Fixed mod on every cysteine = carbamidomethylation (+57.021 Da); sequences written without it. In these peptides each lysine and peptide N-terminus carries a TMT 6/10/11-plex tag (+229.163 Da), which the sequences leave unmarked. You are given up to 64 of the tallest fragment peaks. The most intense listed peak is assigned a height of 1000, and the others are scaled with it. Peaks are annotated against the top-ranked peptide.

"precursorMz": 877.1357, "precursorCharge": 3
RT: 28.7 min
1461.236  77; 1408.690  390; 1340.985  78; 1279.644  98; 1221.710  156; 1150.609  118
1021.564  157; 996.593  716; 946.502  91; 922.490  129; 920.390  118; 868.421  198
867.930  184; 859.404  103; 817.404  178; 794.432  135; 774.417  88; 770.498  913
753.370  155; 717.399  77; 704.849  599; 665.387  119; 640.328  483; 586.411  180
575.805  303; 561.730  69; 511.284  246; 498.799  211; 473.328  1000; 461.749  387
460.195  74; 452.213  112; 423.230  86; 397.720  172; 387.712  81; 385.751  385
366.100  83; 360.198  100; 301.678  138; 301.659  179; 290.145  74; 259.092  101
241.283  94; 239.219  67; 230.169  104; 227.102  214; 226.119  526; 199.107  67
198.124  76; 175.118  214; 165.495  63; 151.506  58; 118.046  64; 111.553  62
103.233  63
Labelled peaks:
473.328 y2+
586.411 y3+
770.498 y5+
385.751 y5++
996.593 y7+
498.799 y7++
1221.710 y9+
665.387 b4+
794.432 b5+
397.720 b5++
922.490 b6+
461.749 b6++
1021.564 b7+
511.284 b7++
1150.609 b8+
575.805 b8++
1279.644 b9+
640.328 b9++
1408.690 b10+
704.849 b10++
753.370 b11++
817.404 b12++
198.124 int(PQ-CO)
199.107 int(EP-CO)
226.119 int(PQ)
227.102 int(EP)
259.092 int(EE)
452.213 int(EPQP)
230.169 whole tag
Top hit: ALNHEQVEEEPQPEPSLPK (0.99)
Modified residues: only the fixed ones; Intensity explained: 77%

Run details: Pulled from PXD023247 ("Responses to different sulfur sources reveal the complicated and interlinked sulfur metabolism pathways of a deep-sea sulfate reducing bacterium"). Source organism: Oceanidesulfovibrio marinus. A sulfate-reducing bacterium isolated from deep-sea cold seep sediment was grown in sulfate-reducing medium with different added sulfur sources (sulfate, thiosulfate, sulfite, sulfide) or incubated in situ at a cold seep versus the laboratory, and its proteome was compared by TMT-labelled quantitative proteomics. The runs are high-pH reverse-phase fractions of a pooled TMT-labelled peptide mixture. Recorded for this sample: run type: fraction series; strain: CS1; material: cells. For digestion, trypsin was used. How were the spectra acquired? On Q Exactive Plus, using HCD.